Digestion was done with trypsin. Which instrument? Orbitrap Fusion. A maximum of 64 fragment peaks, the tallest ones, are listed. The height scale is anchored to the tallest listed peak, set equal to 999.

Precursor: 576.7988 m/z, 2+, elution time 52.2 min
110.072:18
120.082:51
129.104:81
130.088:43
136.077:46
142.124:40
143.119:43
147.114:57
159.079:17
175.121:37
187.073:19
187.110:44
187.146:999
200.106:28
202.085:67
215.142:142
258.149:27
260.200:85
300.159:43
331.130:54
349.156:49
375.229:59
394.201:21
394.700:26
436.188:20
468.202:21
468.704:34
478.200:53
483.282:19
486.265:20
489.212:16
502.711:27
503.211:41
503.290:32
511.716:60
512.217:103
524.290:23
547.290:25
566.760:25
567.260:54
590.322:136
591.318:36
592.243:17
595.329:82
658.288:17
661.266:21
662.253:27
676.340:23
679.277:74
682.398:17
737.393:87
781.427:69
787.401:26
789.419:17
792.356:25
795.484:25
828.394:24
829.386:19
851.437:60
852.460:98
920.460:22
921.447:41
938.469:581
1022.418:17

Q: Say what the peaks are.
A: 147.114 (y1); 260.200 (y2); 375.229 (y3); 503.290 (y4); 590.322 (y5); 737.393 (y6); 851.437 (y7); 938.469 (y8); 215.142 (b2); 129.104 (y1-18); 130.088 (y1-17); 486.265 (y4-17); 920.460 (y8-18); 921.447 (y8-17); 187.146 (a2); 202.085 (internal-SN); 331.130 (internal-SQD); 349.156 (internal-SNF); 436.188 (internal-SNFS); 478.200 (internal-FSQD); 120.082 (imm. F)

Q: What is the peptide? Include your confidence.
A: TISNFSQDIK
Probability: 0.99

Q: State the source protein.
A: Plastin 1 (PLS1, A0A8D1XIS4), residues 287 to 296 (other genes whose proteins hold it: 1).